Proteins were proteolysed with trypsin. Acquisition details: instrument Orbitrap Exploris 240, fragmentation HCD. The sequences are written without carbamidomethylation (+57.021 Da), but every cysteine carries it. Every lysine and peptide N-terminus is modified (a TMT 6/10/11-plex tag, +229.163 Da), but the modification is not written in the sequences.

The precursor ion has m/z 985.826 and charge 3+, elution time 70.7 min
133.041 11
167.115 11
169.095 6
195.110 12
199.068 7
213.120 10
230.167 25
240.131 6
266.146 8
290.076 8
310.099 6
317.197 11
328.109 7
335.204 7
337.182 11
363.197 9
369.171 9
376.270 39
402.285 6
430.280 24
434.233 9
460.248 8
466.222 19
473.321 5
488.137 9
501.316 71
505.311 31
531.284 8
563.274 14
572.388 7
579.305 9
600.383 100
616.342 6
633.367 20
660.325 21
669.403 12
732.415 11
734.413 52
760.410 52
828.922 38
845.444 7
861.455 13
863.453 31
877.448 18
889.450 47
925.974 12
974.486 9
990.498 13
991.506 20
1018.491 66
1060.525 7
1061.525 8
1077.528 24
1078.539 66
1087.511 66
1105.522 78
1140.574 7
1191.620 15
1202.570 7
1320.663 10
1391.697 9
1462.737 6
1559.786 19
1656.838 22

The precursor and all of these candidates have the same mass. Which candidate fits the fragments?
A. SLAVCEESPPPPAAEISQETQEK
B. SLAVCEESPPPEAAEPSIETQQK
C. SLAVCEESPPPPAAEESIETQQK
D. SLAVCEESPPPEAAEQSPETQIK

A, namely SLAVCEESPPPPAAEISQETQEK.

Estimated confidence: 0.99
Labelled peaks: 133.041: imm. C(cam) | 167.115: PP-CO internal | 169.095: PA internal | 195.110: PP internal | 230.167: intact tag | 240.131: PAA internal | 266.146: PPA internal | 290.076: CE internal | 317.197: b(1) | 337.182: PPAA internal | 363.197: PPPA internal | 369.171: PAAE internal | 376.270: y(1) | 402.285: a(2) | 430.280: b(2) | 434.233: PPPAA internal | 460.248: PPPPA internal | 466.222: PPAAE internal | 473.321: a(3) | 501.316: b(3) | 505.311: y(2) | 531.284: PPPPAA internal | 563.274: PPPAAE internal | 572.388: a(4) | 579.305: PPAAEI internal | 600.383: b(4) | 616.342: y(3)-NH3 | 633.367: y(3) | 732.415: a(5) | 734.413: y(4) | 760.410: b(5) | 828.922: y(13)(2+) | 845.444: y(5)-H2O | 861.455: a(6) | 863.453: y(5) | 877.448: y(14)(2+) | 889.450: b(6) | 925.974: y(15)(2+) | 974.486: y(6)-NH3 | 990.498: a(7) | 991.506: y(6) | 1018.491: b(7) | 1060.525: y(7)-H2O | 1061.525: y(7)-H2O M+1 | 1077.528: a(8) | 1078.539: y(7) | 1087.511: b(8)-H2O | 1105.522: b(8) | 1191.620: y(8) | 1202.570: b(9) | 1320.663: y(9) | 1391.697: y(10) | 1462.737: y(11) | 1559.786: y(12) | 1656.838: y(13)